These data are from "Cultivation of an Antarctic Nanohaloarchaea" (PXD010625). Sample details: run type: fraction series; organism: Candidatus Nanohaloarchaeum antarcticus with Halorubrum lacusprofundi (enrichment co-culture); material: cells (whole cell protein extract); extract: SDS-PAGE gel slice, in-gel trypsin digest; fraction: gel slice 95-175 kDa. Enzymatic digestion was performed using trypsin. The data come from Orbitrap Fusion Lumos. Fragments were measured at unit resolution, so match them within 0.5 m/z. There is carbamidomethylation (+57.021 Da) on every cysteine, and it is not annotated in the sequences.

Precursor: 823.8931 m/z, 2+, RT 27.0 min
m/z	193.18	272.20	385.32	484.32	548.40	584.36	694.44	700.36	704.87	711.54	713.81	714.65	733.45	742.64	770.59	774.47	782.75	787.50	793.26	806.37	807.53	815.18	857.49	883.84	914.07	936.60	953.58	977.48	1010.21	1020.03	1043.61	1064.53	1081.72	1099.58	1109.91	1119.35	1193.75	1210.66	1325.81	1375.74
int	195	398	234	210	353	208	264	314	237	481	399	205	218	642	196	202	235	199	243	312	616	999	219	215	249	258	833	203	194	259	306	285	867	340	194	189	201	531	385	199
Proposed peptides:
1. YGTDEQKNYYLPR | 99%
Mods: none; Formula: C74H107N19O24; Theoretical neutral mass: 1645.7736 Da; Precursor mass error: -1.2 ppm; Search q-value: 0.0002; Residues whose order the peaks leave open: K7-N8, P12-R13
Assignments:
m/z 272.20: y2
m/z 385.32: y3
m/z 548.40: y4
m/z 711.54: y5
m/z 953.58: y7
m/z 1081.72: y8
m/z 1210.66: y9
m/z 1325.81: y10
m/z 713.81: y11²⁺
m/z 742.64: y12²⁺
m/z 936.60: b8
m/z 1099.58: b9
m/z 1375.74: b11
m/z 1064.53: y8-NH3
m/z 1193.75: y9-NH3
m/z 733.45: y12-H2O²⁺
m/z 193.18: a2
m/z 694.44: b6 or y5-NH3
m/z 815.18: p-H2O²⁺